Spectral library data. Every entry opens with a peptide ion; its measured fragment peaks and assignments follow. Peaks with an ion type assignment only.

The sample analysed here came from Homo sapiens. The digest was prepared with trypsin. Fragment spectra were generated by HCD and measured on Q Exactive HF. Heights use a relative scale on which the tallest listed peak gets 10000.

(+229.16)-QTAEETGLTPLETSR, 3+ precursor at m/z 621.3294
158.092,1095 y1-NH3;175.119,3188 y1;183.149,3127 internal PL-CO
211.144,2202 internal PL;215.139,1100 internal LT;230.170,4358 tag ion
272.160,996 internal TGL;340.186,1218 internal PLE;351.692,1190 y6++
358.228,2910 b1;363.198,2360 y3;459.276,3591 b2
492.241,2793 y4;502.318,1017 a3;530.313,5063 b3
605.325,2766 y5;631.361,1252 a4;659.356,7500 b4
685.349,836 y6-NH3;702.377,10000 y6;760.402,1617 a5
788.398,4084 b5;803.425,1958 y7;889.446,1663 b6
928.457,1617 b7-H2O;946.467,4490 b7;973.531,814 y9
Certainty: 99%

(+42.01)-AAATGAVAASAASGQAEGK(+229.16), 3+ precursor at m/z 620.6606
143.082,640 internal AA;145.061,659 internal SG;155.081,824 internal AT-H2O
159.076,1583 internal TG;171.113,670 internal AV;173.092,818 internal AT
185.092,10000 b2;186.087,657 internal GQ;212.103,2327 internal ATG-H2O
226.119,808 internal AAT-H2O;228.134,1644 a3;230.114,2228 internal ATG
230.170,3423 tag ion;244.129,645 internal AAT;256.129,4387 b3
273.119,645 internal SGQ;301.151,986 internal AATG;339.166,1975 b4-H2O
357.177,870 b4;376.276,2297 y1;396.188,4709 b5-H2O
414.198,1448 b5;433.297,7026 y2;453.245,651 y7++
467.225,1172 b6-H2O;485.235,1837 b6;544.329,880 y3-H2O
562.340,4541 y3;566.294,729 b7-H2O;633.377,3938 y4
818.457,1582 y6;905.489,1857 y7;976.525,877 y8
1134.596,631 y10
Certainty: 99%